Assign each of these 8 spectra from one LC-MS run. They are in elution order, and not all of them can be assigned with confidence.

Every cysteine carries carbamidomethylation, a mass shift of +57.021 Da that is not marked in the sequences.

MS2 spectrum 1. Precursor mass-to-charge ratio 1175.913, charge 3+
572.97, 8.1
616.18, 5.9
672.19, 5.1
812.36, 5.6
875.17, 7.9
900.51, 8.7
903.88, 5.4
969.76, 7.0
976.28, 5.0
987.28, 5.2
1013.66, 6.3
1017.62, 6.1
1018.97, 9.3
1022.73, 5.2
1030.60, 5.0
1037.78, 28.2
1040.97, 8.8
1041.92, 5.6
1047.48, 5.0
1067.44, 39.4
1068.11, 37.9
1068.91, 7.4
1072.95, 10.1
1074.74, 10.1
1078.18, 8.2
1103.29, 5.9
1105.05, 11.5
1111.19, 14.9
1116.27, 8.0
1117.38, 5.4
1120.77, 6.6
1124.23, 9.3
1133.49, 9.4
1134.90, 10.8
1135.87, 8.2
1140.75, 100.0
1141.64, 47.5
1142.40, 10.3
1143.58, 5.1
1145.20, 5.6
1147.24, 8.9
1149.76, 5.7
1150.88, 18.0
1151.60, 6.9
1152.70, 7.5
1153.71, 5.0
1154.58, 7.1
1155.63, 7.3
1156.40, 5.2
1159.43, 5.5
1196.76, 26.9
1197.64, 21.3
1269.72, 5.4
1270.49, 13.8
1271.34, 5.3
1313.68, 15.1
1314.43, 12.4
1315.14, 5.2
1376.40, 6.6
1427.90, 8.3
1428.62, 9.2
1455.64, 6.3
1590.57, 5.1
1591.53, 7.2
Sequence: (pyro)-QQADFVDLSFPTISSTGPNGAIIHYAPVPETNR
Probability: 0.90
Assignments:
572.97, 8.1 = ?
616.18, 5.9 = y5
672.19, 5.1 = b6
812.36, 5.6 = y7
875.17, 7.9 = y16(2+)
900.51, 8.7 = b8
903.88, 5.4 = ?
969.76, 7.0 = ?
976.28, 5.0 = ?
987.28, 5.2 = b9
1013.66, 6.3 = ?
1017.62, 6.1 = ?
1018.97, 9.3 = ?
1022.73, 5.2 = ?
1030.60, 5.0 = ?
1037.78, 28.2 = ?
1040.97, 8.8 = y20(2+)
1041.92, 5.6 = ?
1047.48, 5.0 = ?
1067.44, 39.4 = ?
1068.11, 37.9 = ?
1068.91, 7.4 = ?
1072.95, 10.1 = y30(3+)
1074.74, 10.1 = ?
1078.18, 8.2 = ?
1103.29, 5.9 = ?
1105.05, 11.5 = ?
1111.19, 14.9 = ?
1116.27, 8.0 = ?
1117.38, 5.4 = ?
1120.77, 6.6 = ?
1124.23, 9.3 = ?
1133.49, 9.4 = ?
1134.90, 10.8 = ?
1135.87, 8.2 = ?
1140.75, 100.0 = ?
1141.64, 47.5 = ?
1142.40, 10.3 = ?
1143.58, 5.1 = ?
1145.20, 5.6 = ?
1147.24, 8.9 = ?
1149.76, 5.7 = ?
1150.88, 18.0 = ?
1151.60, 6.9 = ?
1152.70, 7.5 = ?
1153.71, 5.0 = ?
1154.58, 7.1 = ?
1155.63, 7.3 = ?
1156.40, 5.2 = ?
1159.43, 5.5 = ?
1196.76, 26.9 = y23(2+)
1197.64, 21.3 = ?
1269.72, 5.4 = ?
1270.49, 13.8 = y24(2+)
1271.34, 5.3 = ?
1313.68, 15.1 = ?
1314.43, 12.4 = ?
1315.14, 5.2 = ?
1376.40, 6.6 = ?
1427.90, 8.3 = y27(2+)
1428.62, 9.2 = b13-17
1455.64, 6.3 = b28(2+)
1590.57, 5.1 = ?
1591.53, 7.2 = ?

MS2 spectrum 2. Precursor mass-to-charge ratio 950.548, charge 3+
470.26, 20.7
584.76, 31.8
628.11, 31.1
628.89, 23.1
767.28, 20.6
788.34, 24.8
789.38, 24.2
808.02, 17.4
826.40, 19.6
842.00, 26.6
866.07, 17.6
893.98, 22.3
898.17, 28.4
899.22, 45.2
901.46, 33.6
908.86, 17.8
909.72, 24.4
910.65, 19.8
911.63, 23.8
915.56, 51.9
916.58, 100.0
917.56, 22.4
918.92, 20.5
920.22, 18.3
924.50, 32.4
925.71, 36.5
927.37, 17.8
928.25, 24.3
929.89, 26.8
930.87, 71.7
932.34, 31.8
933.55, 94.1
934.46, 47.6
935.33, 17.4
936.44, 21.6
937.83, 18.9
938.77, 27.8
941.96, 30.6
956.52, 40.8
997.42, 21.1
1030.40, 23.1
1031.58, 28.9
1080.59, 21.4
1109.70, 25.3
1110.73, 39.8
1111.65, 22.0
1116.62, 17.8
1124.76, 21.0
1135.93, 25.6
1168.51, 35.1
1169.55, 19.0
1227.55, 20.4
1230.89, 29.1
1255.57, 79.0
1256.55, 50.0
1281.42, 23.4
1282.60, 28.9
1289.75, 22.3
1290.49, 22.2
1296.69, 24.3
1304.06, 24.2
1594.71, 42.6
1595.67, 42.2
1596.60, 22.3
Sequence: LQILSLRDNDLISLPKEIGELTQLK
Probability: 0.90
Assignments:
470.26, 20.7 = b8(2+)
584.76, 31.8 = b10(2+)
628.11, 31.1 = ?
628.89, 23.1 = ?
767.28, 20.6 = ?
788.34, 24.8 = y7
789.38, 24.2 = ?
808.02, 17.4 = ?
826.40, 19.6 = ?
842.00, 26.6 = y15(2+)
866.07, 17.6 = ?
893.98, 22.3 = ?
898.17, 28.4 = ?
899.22, 45.2 = y16(2+)
901.46, 33.6 = y8
908.86, 17.8 = ?
909.72, 24.4 = ?
910.65, 19.8 = ?
911.63, 23.8 = ?
915.56, 51.9 = ?
916.58, 100.0 = ?
917.56, 22.4 = ?
918.92, 20.5 = ?
920.22, 18.3 = ?
924.50, 32.4 = ?
925.71, 36.5 = ?
927.37, 17.8 = ?
928.25, 24.3 = ?
929.89, 26.8 = ?
930.87, 71.7 = ?
932.34, 31.8 = ?
933.55, 94.1 = ?
934.46, 47.6 = ?
935.33, 17.4 = ?
936.44, 21.6 = ?
937.83, 18.9 = ?
938.77, 27.8 = ?
941.96, 30.6 = ?
956.52, 40.8 = y17(2+)
997.42, 21.1 = ?
1030.40, 23.1 = y9
1031.58, 28.9 = b18(2+)
1080.59, 21.4 = ?
1109.70, 25.3 = ?
1110.73, 39.8 = ?
1111.65, 22.0 = ?
1116.62, 17.8 = ?
1124.76, 21.0 = b20(2+)
1135.93, 25.6 = ?
1168.51, 35.1 = b10
1169.55, 19.0 = b10 isotope
1227.55, 20.4 = ?
1230.89, 29.1 = ?
1255.57, 79.0 = y11
1256.55, 50.0 = y11 isotope
1281.42, 23.4 = b11
1282.60, 28.9 = ?
1289.75, 22.3 = ?
1290.49, 22.2 = ?
1296.69, 24.3 = ?
1304.06, 24.2 = ?
1594.71, 42.6 = b14
1595.67, 42.2 = b14 isotope
1596.60, 22.3 = ?

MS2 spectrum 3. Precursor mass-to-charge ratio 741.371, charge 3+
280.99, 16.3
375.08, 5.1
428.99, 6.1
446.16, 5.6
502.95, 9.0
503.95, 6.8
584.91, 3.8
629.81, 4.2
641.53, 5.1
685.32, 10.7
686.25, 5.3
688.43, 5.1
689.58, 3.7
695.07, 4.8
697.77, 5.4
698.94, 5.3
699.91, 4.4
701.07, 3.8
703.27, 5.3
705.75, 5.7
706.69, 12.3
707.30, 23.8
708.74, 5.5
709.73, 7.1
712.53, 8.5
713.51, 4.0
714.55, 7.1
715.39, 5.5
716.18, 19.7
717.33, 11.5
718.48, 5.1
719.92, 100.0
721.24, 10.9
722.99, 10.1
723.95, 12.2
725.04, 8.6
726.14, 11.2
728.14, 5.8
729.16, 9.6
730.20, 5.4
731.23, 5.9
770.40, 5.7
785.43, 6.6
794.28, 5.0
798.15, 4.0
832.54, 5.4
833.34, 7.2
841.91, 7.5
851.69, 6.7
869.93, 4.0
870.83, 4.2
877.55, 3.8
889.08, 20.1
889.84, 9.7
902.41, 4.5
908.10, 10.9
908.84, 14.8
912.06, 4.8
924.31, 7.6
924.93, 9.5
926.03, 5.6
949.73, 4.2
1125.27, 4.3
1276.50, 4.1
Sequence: (pyro)-QLQESLAHLSSVEEELAEAR
Probability: 0.90
Assignments:
280.99, 16.3 = ?
375.08, 5.1 = y3
428.99, 6.1 = ?
446.16, 5.6 = y4
502.95, 9.0 = ?
503.95, 6.8 = ?
584.91, 3.8 = ?
629.81, 4.2 = ?
641.53, 5.1 = ?
685.32, 10.7 = ?
686.25, 5.3 = ?
688.43, 5.1 = y6
689.58, 3.7 = ?
695.07, 4.8 = ?
697.77, 5.4 = ?
698.94, 5.3 = ?
699.91, 4.4 = ?
701.07, 3.8 = ?
703.27, 5.3 = ?
705.75, 5.7 = ?
706.69, 12.3 = ?
707.30, 23.8 = ?
708.74, 5.5 = ?
709.73, 7.1 = ?
712.53, 8.5 = ?
713.51, 4.0 = ?
714.55, 7.1 = ?
715.39, 5.5 = ?
716.18, 19.7 = ?
717.33, 11.5 = ?
718.48, 5.1 = ?
719.92, 100.0 = ?
721.24, 10.9 = ?
722.99, 10.1 = ?
723.95, 12.2 = ?
725.04, 8.6 = ?
726.14, 11.2 = ?
728.14, 5.8 = ?
729.16, 9.6 = ?
730.20, 5.4 = ?
731.23, 5.9 = ?
770.40, 5.7 = ?
785.43, 6.6 = ?
794.28, 5.0 = ?
798.15, 4.0 = ?
832.54, 5.4 = b15(2+)
833.34, 7.2 = ?
841.91, 7.5 = ?
851.69, 6.7 = ?
869.93, 4.0 = ?
870.83, 4.2 = ?
877.55, 3.8 = ?
889.08, 20.1 = b16(2+)
889.84, 9.7 = ?
902.41, 4.5 = ?
908.10, 10.9 = ?
908.84, 14.8 = ?
912.06, 4.8 = ?
924.31, 7.6 = ?
924.93, 9.5 = b17(2+)
926.03, 5.6 = ?
949.73, 4.2 = ?
1125.27, 4.3 = ?
1276.50, 4.1 = ?

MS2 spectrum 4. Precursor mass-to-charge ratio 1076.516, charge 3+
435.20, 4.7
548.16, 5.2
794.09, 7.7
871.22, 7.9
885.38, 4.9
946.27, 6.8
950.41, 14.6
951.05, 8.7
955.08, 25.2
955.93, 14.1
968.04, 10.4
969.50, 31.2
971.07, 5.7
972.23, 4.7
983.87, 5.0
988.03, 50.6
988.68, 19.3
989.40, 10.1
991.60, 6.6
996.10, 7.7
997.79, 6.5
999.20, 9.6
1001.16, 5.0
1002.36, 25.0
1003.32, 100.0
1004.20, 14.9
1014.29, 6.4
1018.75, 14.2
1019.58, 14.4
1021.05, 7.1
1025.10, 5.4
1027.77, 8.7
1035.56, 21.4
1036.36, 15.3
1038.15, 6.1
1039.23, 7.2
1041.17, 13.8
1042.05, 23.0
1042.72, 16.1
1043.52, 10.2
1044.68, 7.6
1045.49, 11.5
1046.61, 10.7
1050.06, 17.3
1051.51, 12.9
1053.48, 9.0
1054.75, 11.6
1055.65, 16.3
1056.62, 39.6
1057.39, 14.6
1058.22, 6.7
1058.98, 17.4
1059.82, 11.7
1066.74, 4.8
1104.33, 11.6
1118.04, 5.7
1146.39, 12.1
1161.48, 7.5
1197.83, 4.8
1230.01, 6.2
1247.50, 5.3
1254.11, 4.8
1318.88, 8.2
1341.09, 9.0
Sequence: (ac)-MFGGLSSWLGLKPPEGAAAEGEEPPSRDGDK
Probability: 0.90
Assignments:
435.20, 4.7 = b4
548.16, 5.2 = b5
794.09, 7.7 = ?
871.22, 7.9 = ?
885.38, 4.9 = ?
946.27, 6.8 = ?
950.41, 14.6 = ?
951.05, 8.7 = y28(3+)
955.08, 25.2 = y19(2+)
955.93, 14.1 = ?
968.04, 10.4 = ?
969.50, 31.2 = ?
971.07, 5.7 = ?
972.23, 4.7 = ?
983.87, 5.0 = ?
988.03, 50.6 = ?
988.68, 19.3 = ?
989.40, 10.1 = ?
991.60, 6.6 = ?
996.10, 7.7 = ?
997.79, 6.5 = ?
999.20, 9.6 = ?
1001.16, 5.0 = ?
1002.36, 25.0 = ?
1003.32, 100.0 = b9-18
1004.20, 14.9 = b9-18 isotope
1014.29, 6.4 = ?
1018.75, 14.2 = ?
1019.58, 14.4 = ?
1021.05, 7.1 = ?
1025.10, 5.4 = ?
1027.77, 8.7 = ?
1035.56, 21.4 = ?
1036.36, 15.3 = ?
1038.15, 6.1 = ?
1039.23, 7.2 = ?
1041.17, 13.8 = b21-18(2+)
1042.05, 23.0 = ?
1042.72, 16.1 = ?
1043.52, 10.2 = ?
1044.68, 7.6 = ?
1045.49, 11.5 = ?
1046.61, 10.7 = ?
1050.06, 17.3 = b21(2+)
1051.51, 12.9 = ?
1053.48, 9.0 = ?
1054.75, 11.6 = ?
1055.65, 16.3 = ?
1056.62, 39.6 = ?
1057.39, 14.6 = ?
1058.22, 6.7 = ?
1058.98, 17.4 = ?
1059.82, 11.7 = ?
1066.74, 4.8 = ?
1104.33, 11.6 = y22(2+)
1118.04, 5.7 = ?
1146.39, 12.1 = ?
1161.48, 7.5 = ?
1197.83, 4.8 = ?
1230.01, 6.2 = ?
1247.50, 5.3 = ?
1254.11, 4.8 = ?
1318.88, 8.2 = ?
1341.09, 9.0 = y26(2+)

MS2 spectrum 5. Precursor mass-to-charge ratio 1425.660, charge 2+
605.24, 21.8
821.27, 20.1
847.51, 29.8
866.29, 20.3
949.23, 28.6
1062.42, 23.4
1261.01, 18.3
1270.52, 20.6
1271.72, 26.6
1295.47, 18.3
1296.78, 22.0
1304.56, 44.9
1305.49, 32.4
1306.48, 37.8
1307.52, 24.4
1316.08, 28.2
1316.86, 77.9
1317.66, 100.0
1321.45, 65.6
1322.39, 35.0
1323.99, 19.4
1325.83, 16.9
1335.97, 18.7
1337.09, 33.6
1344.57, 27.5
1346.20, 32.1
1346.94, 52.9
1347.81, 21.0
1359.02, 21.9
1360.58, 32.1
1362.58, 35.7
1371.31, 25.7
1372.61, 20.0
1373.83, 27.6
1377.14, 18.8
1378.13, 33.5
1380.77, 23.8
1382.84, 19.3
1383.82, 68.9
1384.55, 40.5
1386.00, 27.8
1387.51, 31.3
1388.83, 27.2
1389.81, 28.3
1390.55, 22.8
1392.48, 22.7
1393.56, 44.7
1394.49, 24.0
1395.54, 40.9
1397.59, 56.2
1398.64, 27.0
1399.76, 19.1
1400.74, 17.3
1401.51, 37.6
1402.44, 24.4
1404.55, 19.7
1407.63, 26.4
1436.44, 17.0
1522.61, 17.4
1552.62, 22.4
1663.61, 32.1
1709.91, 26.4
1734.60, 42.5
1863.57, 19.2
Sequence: ELPVQAYWEADLEDELQTDGSQASR
Probability: 0.90
Assignments:
605.24, 21.8 = y6
821.27, 20.1 = y8
847.51, 29.8 = ?
866.29, 20.3 = ?
949.23, 28.6 = y9
1062.42, 23.4 = y10
1261.01, 18.3 = ?
1270.52, 20.6 = ?
1271.72, 26.6 = ?
1295.47, 18.3 = ?
1296.78, 22.0 = ?
1304.56, 44.9 = y23(2+)
1305.49, 32.4 = ?
1306.48, 37.8 = y12
1307.52, 24.4 = y12 isotope
1316.08, 28.2 = ?
1316.86, 77.9 = ?
1317.66, 100.0 = ?
1321.45, 65.6 = ?
1322.39, 35.0 = ?
1323.99, 19.4 = ?
1325.83, 16.9 = ?
1335.97, 18.7 = ?
1337.09, 33.6 = ?
1344.57, 27.5 = ?
1346.20, 32.1 = ?
1346.94, 52.9 = ?
1347.81, 21.0 = ?
1359.02, 21.9 = ?
1360.58, 32.1 = ?
1362.58, 35.7 = ?
1371.31, 25.7 = ?
1372.61, 20.0 = ?
1373.83, 27.6 = ?
1377.14, 18.8 = ?
1378.13, 33.5 = ?
1380.77, 23.8 = ?
1382.84, 19.3 = ?
1383.82, 68.9 = ?
1384.55, 40.5 = ?
1386.00, 27.8 = ?
1387.51, 31.3 = ?
1388.83, 27.2 = ?
1389.81, 28.3 = ?
1390.55, 22.8 = ?
1392.48, 22.7 = ?
1393.56, 44.7 = ?
1394.49, 24.0 = ?
1395.54, 40.9 = ?
1397.59, 56.2 = b12-18
1398.64, 27.0 = b12-18 isotope
1399.76, 19.1 = ?
1400.74, 17.3 = ?
1401.51, 37.6 = ?
1402.44, 24.4 = ?
1404.55, 19.7 = ?
1407.63, 26.4 = ?
1436.44, 17.0 = ?
1522.61, 17.4 = ?
1552.62, 22.4 = ?
1663.61, 32.1 = y15
1709.91, 26.4 = ?
1734.60, 42.5 = y16
1863.57, 19.2 = y17

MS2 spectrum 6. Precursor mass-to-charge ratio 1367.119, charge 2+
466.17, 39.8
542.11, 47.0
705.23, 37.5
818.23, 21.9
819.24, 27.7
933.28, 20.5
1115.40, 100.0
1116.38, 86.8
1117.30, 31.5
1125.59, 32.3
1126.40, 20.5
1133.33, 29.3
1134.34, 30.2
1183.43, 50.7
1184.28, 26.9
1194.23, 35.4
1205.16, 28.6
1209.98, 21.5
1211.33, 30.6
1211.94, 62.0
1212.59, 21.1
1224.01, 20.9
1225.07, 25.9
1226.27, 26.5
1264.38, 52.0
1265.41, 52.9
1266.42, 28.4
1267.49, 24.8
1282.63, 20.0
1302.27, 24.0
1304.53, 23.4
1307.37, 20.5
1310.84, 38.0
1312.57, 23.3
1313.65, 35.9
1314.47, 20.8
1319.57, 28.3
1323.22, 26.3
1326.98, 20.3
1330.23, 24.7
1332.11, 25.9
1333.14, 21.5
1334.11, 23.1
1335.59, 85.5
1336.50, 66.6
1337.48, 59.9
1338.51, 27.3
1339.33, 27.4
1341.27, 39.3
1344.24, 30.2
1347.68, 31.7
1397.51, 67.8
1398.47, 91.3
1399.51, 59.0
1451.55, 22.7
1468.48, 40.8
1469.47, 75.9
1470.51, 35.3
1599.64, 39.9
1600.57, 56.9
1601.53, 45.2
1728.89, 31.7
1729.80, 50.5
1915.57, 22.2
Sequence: AGWNAYIDNLM(ox)ADGTCQDAAIVGYK
Probability: 0.60
Alternatives: AGW(ox)NAYIDNLMADGTCQDAAIVGYK 0.25
Assignments under the best match:
466.17, 39.8 = y4
542.11, 47.0 = ?
705.23, 37.5 = ?
818.23, 21.9 = ?
819.24, 27.7 = y8-17
933.28, 20.5 = ?
1115.40, 100.0 = ?
1116.38, 86.8 = ?
1117.30, 31.5 = ?
1125.59, 32.3 = ?
1126.40, 20.5 = ?
1133.33, 29.3 = ?
1134.34, 30.2 = ?
1183.43, 50.7 = ?
1184.28, 26.9 = ?
1194.23, 35.4 = ?
1205.16, 28.6 = ?
1209.98, 21.5 = y22(2+)
1211.33, 30.6 = ?
1211.94, 62.0 = ?
1212.59, 21.1 = ?
1224.01, 20.9 = ?
1225.07, 25.9 = ?
1226.27, 26.5 = ?
1264.38, 52.0 = ?
1265.41, 52.9 = b11
1266.42, 28.4 = b11 isotope
1267.49, 24.8 = ?
1282.63, 20.0 = y12
1302.27, 24.0 = ?
1304.53, 23.4 = ?
1307.37, 20.5 = ?
1310.84, 38.0 = ?
1312.57, 23.3 = ?
1313.65, 35.9 = ?
1314.47, 20.8 = ?
1319.57, 28.3 = ?
1323.22, 26.3 = ?
1326.98, 20.3 = ?
1330.23, 24.7 = ?
1332.11, 25.9 = ?
1333.14, 21.5 = ?
1334.11, 23.1 = ?
1335.59, 85.5 = ?
1336.50, 66.6 = ?
1337.48, 59.9 = ?
1338.51, 27.3 = ?
1339.33, 27.4 = ?
1341.27, 39.3 = ?
1344.24, 30.2 = ?
1347.68, 31.7 = ?
1397.51, 67.8 = y13
1398.47, 91.3 = ?
1399.51, 59.0 = ?
1451.55, 22.7 = b13
1468.48, 40.8 = y14
1469.47, 75.9 = ?
1470.51, 35.3 = ?
1599.64, 39.9 = ?
1600.57, 56.9 = ?
1601.53, 45.2 = ?
1728.89, 31.7 = y16
1729.80, 50.5 = ?
1915.57, 22.2 = ?

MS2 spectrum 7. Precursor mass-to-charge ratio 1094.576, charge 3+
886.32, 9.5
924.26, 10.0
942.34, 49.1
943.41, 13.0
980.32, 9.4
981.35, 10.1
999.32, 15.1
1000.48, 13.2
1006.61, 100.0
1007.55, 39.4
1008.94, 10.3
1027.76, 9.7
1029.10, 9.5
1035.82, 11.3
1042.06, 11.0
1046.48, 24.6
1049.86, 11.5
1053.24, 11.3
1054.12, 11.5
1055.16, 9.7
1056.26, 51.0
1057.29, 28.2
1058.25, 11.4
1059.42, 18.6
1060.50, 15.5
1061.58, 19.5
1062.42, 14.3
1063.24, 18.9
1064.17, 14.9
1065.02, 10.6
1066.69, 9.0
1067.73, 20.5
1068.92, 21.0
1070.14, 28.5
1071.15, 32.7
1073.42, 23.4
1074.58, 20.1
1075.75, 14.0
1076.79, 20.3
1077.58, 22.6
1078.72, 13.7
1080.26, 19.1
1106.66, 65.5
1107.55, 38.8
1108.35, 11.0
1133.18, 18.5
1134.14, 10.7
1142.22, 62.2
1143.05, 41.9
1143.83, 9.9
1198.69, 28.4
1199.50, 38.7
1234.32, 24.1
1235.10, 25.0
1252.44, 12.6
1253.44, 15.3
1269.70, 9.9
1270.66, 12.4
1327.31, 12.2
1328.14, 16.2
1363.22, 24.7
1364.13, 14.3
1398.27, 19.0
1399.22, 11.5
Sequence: SAVTQAADAALATVEPVAQAAEELRAETAALSR
Probability: 0.90
Assignments:
886.32, 9.5 = b10
924.26, 10.0 = ?
942.34, 49.1 = y18(2+)
943.41, 13.0 = ?
980.32, 9.4 = ?
981.35, 10.1 = ?
999.32, 15.1 = ?
1000.48, 13.2 = ?
1006.61, 100.0 = y19(2+)
1007.55, 39.4 = ?
1008.94, 10.3 = ?
1027.76, 9.7 = ?
1029.10, 9.5 = ?
1035.82, 11.3 = ?
1042.06, 11.0 = ?
1046.48, 24.6 = ?
1049.86, 11.5 = ?
1053.24, 11.3 = ?
1054.12, 11.5 = ?
1055.16, 9.7 = ?
1056.26, 51.0 = y20(2+)
1057.29, 28.2 = ?
1058.25, 11.4 = ?
1059.42, 18.6 = ?
1060.50, 15.5 = ?
1061.58, 19.5 = ?
1062.42, 14.3 = ?
1063.24, 18.9 = ?
1064.17, 14.9 = ?
1065.02, 10.6 = ?
1066.69, 9.0 = ?
1067.73, 20.5 = ?
1068.92, 21.0 = ?
1070.14, 28.5 = ?
1071.15, 32.7 = ?
1073.42, 23.4 = ?
1074.58, 20.1 = ?
1075.75, 14.0 = ?
1076.79, 20.3 = ?
1077.58, 22.6 = ?
1078.72, 13.7 = ?
1080.26, 19.1 = ?
1106.66, 65.5 = y21(2+)
1107.55, 38.8 = ?
1108.35, 11.0 = ?
1133.18, 18.5 = ?
1134.14, 10.7 = ?
1142.22, 62.2 = y22(2+)
1143.05, 41.9 = ?
1143.83, 9.9 = ?
1198.69, 28.4 = y23(2+) or y11-18
1199.50, 38.7 = ?
1234.32, 24.1 = y24(2+)
1235.10, 25.0 = ?
1252.44, 12.6 = ?
1253.44, 15.3 = ?
1269.70, 9.9 = y25(2+)
1270.66, 12.4 = b14
1327.31, 12.2 = y26(2+)
1328.14, 16.2 = ?
1363.22, 24.7 = ?
1364.13, 14.3 = ?
1398.27, 19.0 = y28(2+)
1399.22, 11.5 = ?

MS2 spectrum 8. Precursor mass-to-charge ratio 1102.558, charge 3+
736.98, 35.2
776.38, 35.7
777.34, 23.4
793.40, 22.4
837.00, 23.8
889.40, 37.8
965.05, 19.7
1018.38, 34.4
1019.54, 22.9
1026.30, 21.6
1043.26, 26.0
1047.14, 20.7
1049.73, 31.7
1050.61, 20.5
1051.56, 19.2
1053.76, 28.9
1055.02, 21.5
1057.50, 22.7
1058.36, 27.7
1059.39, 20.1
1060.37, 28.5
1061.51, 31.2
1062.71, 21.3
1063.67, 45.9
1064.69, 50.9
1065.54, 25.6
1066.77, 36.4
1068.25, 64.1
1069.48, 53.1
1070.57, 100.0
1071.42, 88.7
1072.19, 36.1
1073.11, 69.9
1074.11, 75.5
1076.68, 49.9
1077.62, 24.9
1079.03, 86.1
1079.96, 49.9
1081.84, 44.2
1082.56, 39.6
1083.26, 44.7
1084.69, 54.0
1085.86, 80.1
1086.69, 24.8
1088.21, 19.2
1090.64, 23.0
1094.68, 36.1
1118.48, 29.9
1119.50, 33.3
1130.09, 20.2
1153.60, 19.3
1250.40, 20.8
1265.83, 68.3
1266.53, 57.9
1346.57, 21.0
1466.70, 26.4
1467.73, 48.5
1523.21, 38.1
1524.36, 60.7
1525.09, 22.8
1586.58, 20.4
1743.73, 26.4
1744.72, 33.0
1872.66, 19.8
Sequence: (ac)-ASALEQFVNSVRQLSAQGQMTQLCELINK
Probability: 0.90
Assignments:
736.98, 35.2 = b13(2+)
776.38, 35.7 = y6
777.34, 23.4 = y6 isotope
793.40, 22.4 = b14(2+)
837.00, 23.8 = b15(2+)
889.40, 37.8 = y7
965.05, 19.7 = b18(2+)
1018.38, 34.4 = ?
1019.54, 22.9 = ?
1026.30, 21.6 = ?
1043.26, 26.0 = ?
1047.14, 20.7 = ?
1049.73, 31.7 = ?
1050.61, 20.5 = ?
1051.56, 19.2 = ?
1053.76, 28.9 = ?
1055.02, 21.5 = ?
1057.50, 22.7 = ?
1058.36, 27.7 = ?
1059.39, 20.1 = ?
1060.37, 28.5 = ?
1061.51, 31.2 = ?
1062.71, 21.3 = ?
1063.67, 45.9 = ?
1064.69, 50.9 = ?
1065.54, 25.6 = ?
1066.77, 36.4 = ?
1068.25, 64.1 = ?
1069.48, 53.1 = ?
1070.57, 100.0 = ?
1071.42, 88.7 = ?
1072.19, 36.1 = ?
1073.11, 69.9 = ?
1074.11, 75.5 = ?
1076.68, 49.9 = ?
1077.62, 24.9 = ?
1079.03, 86.1 = ?
1079.96, 49.9 = ?
1081.84, 44.2 = ?
1082.56, 39.6 = ?
1083.26, 44.7 = ?
1084.69, 54.0 = ?
1085.86, 80.1 = ?
1086.69, 24.8 = ?
1088.21, 19.2 = ?
1090.64, 23.0 = ?
1094.68, 36.1 = b20(2+)
1118.48, 29.9 = y9
1119.50, 33.3 = ?
1130.09, 20.2 = ?
1153.60, 19.3 = ?
1250.40, 20.8 = ?
1265.83, 68.3 = b23(2+)
1266.53, 57.9 = ?
1346.57, 21.0 = ?
1466.70, 26.4 = b26(2+)
1467.73, 48.5 = ?
1523.21, 38.1 = b27(2+)
1524.36, 60.7 = ?
1525.09, 22.8 = ?
1586.58, 20.4 = ?
1743.73, 26.4 = b16
1744.72, 33.0 = b16 isotope
1872.66, 19.8 = ?

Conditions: The digestion used trypsin. Fragmentation was carried out by CID. MS2 resolution: low (0.5 m/z tolerance).